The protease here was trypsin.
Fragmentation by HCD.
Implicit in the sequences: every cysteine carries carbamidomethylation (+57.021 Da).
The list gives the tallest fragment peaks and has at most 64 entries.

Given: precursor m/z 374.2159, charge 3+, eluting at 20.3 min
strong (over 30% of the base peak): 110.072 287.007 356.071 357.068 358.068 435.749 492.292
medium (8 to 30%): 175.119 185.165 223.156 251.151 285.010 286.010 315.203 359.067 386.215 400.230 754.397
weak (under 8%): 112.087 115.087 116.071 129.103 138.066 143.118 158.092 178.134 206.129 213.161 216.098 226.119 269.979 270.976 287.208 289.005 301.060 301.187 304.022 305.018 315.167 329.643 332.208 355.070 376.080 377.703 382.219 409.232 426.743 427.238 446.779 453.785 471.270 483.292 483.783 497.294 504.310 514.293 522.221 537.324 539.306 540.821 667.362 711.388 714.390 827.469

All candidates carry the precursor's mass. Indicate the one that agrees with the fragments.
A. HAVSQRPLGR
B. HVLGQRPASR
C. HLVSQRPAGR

Final answer: C, HLVSQRPAGR.

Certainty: 99%
Peak labels: 110.072 immonium H | 492.292 y9++ | 435.749 y8++ | 223.156 a2 | 400.230 y4 | 251.151 b2 | 175.119 y1 | 754.397 y7-NH3 | 185.165 int LV-CO | 386.215 y7++ | 112.087 immonium R-NH3 | 332.208 b3-H2O | 426.743 y8-H2O++ | 427.238 y8-NH3++ | 213.161 int LV | 471.270 int VSQR | 158.092 y1-NH3 | 539.306 y5-NH3 | 667.362 y6-NH3 | 377.703 y7-NH3++ | 216.098 int SQ | 382.219 y4-H2O | 483.783 y9-NH3++ | 315.167 int VSQ | 226.119 int PAG